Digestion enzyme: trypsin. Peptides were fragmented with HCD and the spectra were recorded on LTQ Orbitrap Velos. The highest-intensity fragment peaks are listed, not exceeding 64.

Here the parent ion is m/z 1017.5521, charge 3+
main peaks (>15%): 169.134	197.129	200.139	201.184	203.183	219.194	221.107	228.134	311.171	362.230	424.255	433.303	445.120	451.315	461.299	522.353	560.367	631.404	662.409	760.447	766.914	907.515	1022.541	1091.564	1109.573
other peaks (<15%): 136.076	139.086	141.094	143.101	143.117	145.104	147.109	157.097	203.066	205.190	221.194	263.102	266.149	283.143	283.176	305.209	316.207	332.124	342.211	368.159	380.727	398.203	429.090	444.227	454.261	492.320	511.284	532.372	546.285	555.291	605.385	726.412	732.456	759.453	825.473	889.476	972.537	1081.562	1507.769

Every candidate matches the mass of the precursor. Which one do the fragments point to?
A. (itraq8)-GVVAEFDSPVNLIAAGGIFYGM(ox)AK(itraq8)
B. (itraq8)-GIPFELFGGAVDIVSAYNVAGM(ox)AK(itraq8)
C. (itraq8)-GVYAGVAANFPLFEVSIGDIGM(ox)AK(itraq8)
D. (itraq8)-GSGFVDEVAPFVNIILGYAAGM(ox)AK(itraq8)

(itraq8)-GVVAEFDSPVNLIAAGGIFYGM(ox)AK(itraq8) (A). How many b and y ions match? 12 for A, 5 for B, 6 for C and 4 for D.

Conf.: near certain
Labelled peaks: imm. Y (136.076); internal-PV-CO (169.134); internal-PV (197.129); internal-NL-CO (200.139); internal-DS (203.066); internal-NL (228.134); internal-FD (263.102); tag ion (305.209); internal-PVN (311.171); b1 (362.230); internal-FYG (368.159); internal-SPVN (398.203); internal-PVNL (424.255); a2 (433.303); y1 (451.315); b2 (461.299); y2 (522.353); a3 (532.372); b3 (560.367); y3-CH4SO (605.385); b4 (631.404); y4-CH4SO (662.409); y4 (726.412); a5 (732.456); b5 (760.447); y5-CH4SO (825.473); y5 (889.476); b6 (907.515); y6-CH4SO (972.537); b7 (1022.541); b8-H2O (1091.564); b8 (1109.573)